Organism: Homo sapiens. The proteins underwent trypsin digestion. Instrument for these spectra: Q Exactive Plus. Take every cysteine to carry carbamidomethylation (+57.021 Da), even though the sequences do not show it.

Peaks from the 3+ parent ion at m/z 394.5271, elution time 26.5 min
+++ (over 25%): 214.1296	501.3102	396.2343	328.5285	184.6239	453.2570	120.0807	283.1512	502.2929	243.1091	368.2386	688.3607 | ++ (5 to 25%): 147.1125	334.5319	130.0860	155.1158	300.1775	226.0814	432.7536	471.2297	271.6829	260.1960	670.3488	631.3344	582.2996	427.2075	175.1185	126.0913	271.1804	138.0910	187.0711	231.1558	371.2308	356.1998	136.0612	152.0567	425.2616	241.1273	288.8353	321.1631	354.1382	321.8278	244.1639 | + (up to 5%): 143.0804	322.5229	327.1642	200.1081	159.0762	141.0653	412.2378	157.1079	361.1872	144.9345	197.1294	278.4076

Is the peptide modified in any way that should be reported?
Reportable modification: yes; phosphorylation on S3.

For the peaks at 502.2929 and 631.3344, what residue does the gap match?
A difference of 129.0415 is observed; it matches glutamate (E), residue mass 129.0426.

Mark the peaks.
y(1) at 147.1125 | y(2) at 260.1960 | y(4) at 502.2929 | y(5) at 631.3344 | y(6) at 688.3607 | b(2) at 214.1296 | y(1)-NH3 at 130.0860 | y(3)-NH3 at 371.2308 | y(6)-H2O at 670.3488 | b(3)-H3PO4 at 283.1512 | b(4)-H3PO4 at 396.2343 | b(5)-H3PO4 at 453.2570 | b(6)-H3PO4 at 582.2996 | int GE-CO at 159.0762 | int GE at 187.0711 | int NQ at 243.1091

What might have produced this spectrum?
RGS[Phospho]IGENQIK (secure, 99%)

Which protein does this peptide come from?
Isoform 4 of Caldesmon (CALD1, Q05682-4), residues 200 to 209.

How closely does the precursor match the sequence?
The error is -0.6 ppm, given a calculated m/z of 394.5273.

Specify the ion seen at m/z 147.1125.
The peak at m/z 147.1125 comes from y(1), that is, the last residue (K), charge 1+.